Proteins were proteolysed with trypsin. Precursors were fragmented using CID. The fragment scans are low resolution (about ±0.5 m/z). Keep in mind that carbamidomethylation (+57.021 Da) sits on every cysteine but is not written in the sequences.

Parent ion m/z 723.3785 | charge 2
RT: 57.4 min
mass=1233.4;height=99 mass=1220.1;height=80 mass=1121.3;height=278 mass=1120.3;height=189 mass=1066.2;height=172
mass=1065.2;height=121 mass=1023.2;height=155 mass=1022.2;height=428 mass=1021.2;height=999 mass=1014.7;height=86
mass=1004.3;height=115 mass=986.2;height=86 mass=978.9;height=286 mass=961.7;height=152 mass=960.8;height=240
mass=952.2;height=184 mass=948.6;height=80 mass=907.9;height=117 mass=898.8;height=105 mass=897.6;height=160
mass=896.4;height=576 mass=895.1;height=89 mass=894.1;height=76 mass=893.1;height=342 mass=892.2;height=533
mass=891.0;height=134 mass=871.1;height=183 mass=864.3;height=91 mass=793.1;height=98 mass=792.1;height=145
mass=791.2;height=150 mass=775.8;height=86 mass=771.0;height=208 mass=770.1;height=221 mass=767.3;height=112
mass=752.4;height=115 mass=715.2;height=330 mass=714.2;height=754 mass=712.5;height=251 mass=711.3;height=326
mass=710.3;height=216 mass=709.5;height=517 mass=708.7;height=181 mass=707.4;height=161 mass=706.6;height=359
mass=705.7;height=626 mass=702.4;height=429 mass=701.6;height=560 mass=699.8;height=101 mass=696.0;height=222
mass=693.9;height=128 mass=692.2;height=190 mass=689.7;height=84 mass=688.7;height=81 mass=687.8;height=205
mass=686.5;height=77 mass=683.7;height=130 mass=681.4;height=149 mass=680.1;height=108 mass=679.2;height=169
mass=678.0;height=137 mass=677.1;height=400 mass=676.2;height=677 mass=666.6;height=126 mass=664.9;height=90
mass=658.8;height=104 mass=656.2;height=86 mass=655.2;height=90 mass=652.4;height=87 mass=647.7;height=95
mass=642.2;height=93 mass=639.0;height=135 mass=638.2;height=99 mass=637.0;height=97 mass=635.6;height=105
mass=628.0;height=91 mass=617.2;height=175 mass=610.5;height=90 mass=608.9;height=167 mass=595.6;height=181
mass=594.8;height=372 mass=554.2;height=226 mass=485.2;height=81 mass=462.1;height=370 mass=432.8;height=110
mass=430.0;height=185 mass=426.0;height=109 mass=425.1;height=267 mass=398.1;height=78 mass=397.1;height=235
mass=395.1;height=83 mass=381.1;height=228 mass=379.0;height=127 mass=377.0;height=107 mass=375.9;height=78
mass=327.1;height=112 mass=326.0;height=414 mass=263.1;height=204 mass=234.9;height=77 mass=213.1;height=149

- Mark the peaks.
  y3 +SFK (381.1) | y6 +PVV (676.2) | y7 +D (791.2) | y8 +T (892.2) | y9 +E (1021.2) | y10 +V (1120.3) | y11 +L (1233.4) | y11++ (617.2) | b2 +PD (213.1) | b3 +L (326.0) | b4 +V (425.1) | b5 +E (554.2) | b6 +T (655.2) | b7 +D (770.1) | a4 (397.1) | prec-H2O++ (714.2) | y8 isotope (893.1) | y9 isotope (1022.2)

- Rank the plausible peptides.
  1. PDLVETDPVVSFK, 99%

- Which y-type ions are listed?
  y3, y6, y7, y8, y9, y10 and y11.